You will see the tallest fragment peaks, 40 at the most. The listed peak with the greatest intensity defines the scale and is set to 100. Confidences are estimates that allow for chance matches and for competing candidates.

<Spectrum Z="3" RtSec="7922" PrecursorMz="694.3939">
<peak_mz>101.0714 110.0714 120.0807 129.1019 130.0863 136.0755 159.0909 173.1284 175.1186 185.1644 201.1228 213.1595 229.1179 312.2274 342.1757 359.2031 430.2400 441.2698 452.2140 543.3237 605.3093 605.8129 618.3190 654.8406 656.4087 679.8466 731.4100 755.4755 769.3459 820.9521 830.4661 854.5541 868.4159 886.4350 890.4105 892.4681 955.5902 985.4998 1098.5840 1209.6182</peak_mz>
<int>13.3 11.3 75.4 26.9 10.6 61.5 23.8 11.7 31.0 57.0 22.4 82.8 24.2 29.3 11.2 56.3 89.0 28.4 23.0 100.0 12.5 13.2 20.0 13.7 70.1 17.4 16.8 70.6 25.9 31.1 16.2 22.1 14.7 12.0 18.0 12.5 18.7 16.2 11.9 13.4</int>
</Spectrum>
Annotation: y5 (543.3237), y4 (430.2400), b2 (213.1595), imm. F (120.0807), y7 (755.4755), y6 (656.4087), a2 (185.1644), y3 (359.2031), y16(2+) (820.9521), y1 (175.1186), b3 (312.2274), b4 (441.2698), internal-VE (229.1179), internal-PPDAA (452.2140), internal-TV (201.1228), y9 (955.5902), b12-H2O (1209.6182), b9 (892.4681), internal-TV-CO (173.1284), y3-NH3 (342.1757)
Rank 1: IVVEPPDAASFTVVLLAPSR
Estimated confidence: confident
Modifications: none
Theoretical neutral mass: 2080.1568 Da
Precursor mass error: +1.5 ppm
Backbone bonds with an ion: 11 of 19
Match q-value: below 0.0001
Protein's organism: Mus musculus
Measured neutral mass: 2080.160 Da
Residues whose order the peaks leave open: I1-V2, P5-A9, S10-F11, T12-V13, P18-S19

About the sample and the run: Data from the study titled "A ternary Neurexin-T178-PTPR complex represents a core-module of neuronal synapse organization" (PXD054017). The study covers Mus musculus and Rattus norvegicus. Experimental condition: material: brain membrane fraction; treatment: none (input membranes); method: Q Exactive HF-X, HCD top25. Peptides were generated by digestion with trypsin. Fragmentation = HCD.